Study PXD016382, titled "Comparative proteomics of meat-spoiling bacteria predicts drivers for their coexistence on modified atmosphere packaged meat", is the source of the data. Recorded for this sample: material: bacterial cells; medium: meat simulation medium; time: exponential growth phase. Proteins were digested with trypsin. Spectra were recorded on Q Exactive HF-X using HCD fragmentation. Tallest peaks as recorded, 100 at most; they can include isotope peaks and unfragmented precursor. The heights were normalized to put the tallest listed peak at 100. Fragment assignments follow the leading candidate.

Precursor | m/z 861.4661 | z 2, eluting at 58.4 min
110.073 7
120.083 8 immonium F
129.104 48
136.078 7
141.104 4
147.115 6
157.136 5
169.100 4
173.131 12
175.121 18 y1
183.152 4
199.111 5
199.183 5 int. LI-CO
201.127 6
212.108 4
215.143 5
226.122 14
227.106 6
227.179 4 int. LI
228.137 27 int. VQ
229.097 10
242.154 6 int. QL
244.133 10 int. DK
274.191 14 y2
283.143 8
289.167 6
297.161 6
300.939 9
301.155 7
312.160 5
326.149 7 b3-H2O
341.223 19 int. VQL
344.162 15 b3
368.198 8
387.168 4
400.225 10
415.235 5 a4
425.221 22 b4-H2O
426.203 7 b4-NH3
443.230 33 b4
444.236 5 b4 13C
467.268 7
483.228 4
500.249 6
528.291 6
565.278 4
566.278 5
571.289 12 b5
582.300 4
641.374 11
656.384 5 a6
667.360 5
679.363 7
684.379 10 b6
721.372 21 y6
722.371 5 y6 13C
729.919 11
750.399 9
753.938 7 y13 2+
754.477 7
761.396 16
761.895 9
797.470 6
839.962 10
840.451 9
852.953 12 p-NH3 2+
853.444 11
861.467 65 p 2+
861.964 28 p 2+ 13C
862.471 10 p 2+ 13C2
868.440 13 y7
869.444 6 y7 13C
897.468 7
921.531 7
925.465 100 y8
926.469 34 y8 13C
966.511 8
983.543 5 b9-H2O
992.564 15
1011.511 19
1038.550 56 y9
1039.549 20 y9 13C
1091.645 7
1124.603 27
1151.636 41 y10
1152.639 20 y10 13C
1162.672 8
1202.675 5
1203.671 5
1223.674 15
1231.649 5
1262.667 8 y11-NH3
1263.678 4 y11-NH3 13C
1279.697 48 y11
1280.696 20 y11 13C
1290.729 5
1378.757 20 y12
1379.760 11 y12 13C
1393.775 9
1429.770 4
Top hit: (carb)-GDKVQLIGFGNFEVR (likely)